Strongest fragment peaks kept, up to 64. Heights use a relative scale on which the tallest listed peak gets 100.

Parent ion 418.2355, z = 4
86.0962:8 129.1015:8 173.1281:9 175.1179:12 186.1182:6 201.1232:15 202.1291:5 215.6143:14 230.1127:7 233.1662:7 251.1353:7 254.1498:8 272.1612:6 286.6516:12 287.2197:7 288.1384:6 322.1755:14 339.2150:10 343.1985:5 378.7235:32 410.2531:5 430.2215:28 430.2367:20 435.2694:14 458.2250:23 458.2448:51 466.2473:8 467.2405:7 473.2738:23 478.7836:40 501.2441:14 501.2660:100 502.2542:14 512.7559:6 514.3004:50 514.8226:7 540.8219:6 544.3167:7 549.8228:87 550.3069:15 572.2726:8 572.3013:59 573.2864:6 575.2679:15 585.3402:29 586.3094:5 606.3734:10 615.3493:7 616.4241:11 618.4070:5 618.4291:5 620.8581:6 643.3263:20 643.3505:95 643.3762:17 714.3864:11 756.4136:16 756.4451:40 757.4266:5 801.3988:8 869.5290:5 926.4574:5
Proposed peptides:
- RLC(cam)AAAASILGKPADR, probability 0.99
Mods: carbamidomethylation on C3
Molecular formula: C70H124N24O21S
Theoretical neutral mass: 1668.9094 Da
Error: +2.1 ppm
Cleavages seen: 11 of 15
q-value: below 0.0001
Precursor neutral mass: 1668.913 Da
Residues the ladder does not order: L2-C3, G11-K12, P13-D15
Assignments:
  86.0962 L/I immonium
  173.1281 int. SI-CO
  175.1179 y1
  201.1232 int. SI
  202.1291 int. SI+i
  215.6143 b3^2
  230.1127 int. AAS
  251.1353 b4^2
  254.1498 int. ASI-H2O
  272.1612 int. ASI
  286.6516 b5^2
  322.1755 b6^2
  343.1985 y10^3
  378.7235 y7^2
  430.2215 b3
  435.2694 y8^2
  458.2448 y4
  478.7836 y9^2
  501.2660 b4
  514.3004 y10^2
  540.8219 y11-H2O^2
  549.8228 y11^2
  572.3013 b5
  585.3402 y12^2
  620.8581 y13^2
  643.3263 b6
  643.3505 y6
  714.3864 b7
  756.4451 y7
  757.4266 y15^2
  801.3988 b8
  869.5290 y8

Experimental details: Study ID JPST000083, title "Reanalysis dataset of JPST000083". Organism of origin: Homo sapiens. Sample conditions: strain: 414C2 induced pluripotent stem cell line; material: cells. The proteins were cleaved with trypsin. MS/MS acquired on TripleTOF 5600.